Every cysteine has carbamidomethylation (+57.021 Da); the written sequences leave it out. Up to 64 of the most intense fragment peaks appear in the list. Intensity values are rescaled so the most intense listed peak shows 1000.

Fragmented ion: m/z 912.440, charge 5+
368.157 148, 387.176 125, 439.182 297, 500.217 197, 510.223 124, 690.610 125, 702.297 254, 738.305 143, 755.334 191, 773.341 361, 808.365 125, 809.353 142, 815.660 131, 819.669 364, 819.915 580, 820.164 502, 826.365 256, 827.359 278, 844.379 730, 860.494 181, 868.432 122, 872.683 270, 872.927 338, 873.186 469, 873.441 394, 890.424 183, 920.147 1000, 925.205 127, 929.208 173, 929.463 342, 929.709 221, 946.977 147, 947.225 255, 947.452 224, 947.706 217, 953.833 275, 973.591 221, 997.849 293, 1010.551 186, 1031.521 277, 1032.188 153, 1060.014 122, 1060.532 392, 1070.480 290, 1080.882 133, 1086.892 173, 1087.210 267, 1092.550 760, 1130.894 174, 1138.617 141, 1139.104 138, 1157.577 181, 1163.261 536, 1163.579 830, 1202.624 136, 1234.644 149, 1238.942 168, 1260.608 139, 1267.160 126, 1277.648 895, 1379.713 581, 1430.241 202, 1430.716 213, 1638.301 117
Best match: STEQQQAAPEPDPSTMTPQEQQQYWYRQHLLSLQQRTK with an M+1 precursor (high)
Formula: C196H302N58O66S
Calculated monoisotopic mass: 4556.1779 Da
Protein: YLP motif-containing protein 1 (YLPM1, P49750)
Position in protein: 273-310
Species: Homo sapiens
Assignments: 439.182 (int. PEPD); 702.297 (b6); 755.334 (b7-H2O); 773.341 (b7); 826.365 (b8-H2O); 827.359 (b8-NH3); 844.379 (b8); 860.494 (y7); 920.147 (y21^3); 953.833 (y22^3); 973.591 (y8); 1010.551 (y15^2); 1070.480 (b10); 1092.550 (y26^3); 1130.894 (y27^3); 1138.617 (y17^2); 1163.261 (y28^3); 1202.624 (y18^2); 1267.160 (y19^2); 1379.713 (y21^2); 1430.241 (y22^2); 1638.301 (y26^2)

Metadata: The sample derives from Homo sapiens. Proteolytic enzyme: trypsin. Fragmentation used: HCD.